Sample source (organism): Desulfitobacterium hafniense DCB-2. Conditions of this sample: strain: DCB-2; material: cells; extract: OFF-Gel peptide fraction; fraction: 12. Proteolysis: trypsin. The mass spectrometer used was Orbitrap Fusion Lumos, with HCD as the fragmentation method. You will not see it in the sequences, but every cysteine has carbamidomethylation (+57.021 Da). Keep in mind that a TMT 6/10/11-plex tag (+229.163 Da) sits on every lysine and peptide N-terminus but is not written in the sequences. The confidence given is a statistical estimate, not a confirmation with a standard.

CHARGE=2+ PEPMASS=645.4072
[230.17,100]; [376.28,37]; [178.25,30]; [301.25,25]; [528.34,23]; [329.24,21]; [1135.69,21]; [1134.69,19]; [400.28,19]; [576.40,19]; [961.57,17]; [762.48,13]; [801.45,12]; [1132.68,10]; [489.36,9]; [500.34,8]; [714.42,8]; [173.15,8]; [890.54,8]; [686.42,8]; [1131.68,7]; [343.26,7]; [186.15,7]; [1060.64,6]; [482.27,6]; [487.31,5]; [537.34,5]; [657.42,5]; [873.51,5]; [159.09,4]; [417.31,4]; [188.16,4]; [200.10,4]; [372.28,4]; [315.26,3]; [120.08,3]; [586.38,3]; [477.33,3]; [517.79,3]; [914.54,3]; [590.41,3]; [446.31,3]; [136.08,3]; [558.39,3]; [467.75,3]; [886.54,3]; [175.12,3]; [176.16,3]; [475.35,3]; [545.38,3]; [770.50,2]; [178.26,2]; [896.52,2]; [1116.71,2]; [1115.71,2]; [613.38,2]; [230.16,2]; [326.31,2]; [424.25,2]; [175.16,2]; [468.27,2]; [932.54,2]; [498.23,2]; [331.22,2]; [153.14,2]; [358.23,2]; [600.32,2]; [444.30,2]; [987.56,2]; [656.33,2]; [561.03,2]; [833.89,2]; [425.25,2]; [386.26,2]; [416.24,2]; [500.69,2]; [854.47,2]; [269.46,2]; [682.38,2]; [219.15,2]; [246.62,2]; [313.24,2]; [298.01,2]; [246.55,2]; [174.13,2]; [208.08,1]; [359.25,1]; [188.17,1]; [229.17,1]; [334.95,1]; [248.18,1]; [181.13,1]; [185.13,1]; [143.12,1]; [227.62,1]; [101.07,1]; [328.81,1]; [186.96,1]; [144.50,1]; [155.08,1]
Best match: VAQWSIK (very high)
Modified residues: only the fixed ones | Formula: C55[13C]8H102N12[15N]2O14 | Precursor error: +6.9 ppm | Backbone bonds with an ion: 6 of 6 | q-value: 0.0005 | Protein: Metal dependent phosphohydrolase (Dhaf_0459, B8G203) | Position in protein: 255-261 | Species: Desulfitobacterium hafniense | Order taken from the database: none
What each peak is: 230.17 (cleaved tag); 376.28 (y1); 301.25 (a1); 528.34 (b3); 329.24 (b1); 400.28 (b2); 576.40 (y3); 961.57 (y6); 762.48 (y4); 801.45 (b5); 489.36 (y2); 500.34 (a3); 714.42 (b4); 890.54 (y5); 686.42 (a4); 873.51 (y5-17); 159.09 (Imm-W); 372.28 (a2); 914.54 (b6); 558.39 (y3-18); 886.54 (a6); 896.52 (b6-18); 359.25 (y1-17); 101.07 (Imm-Q)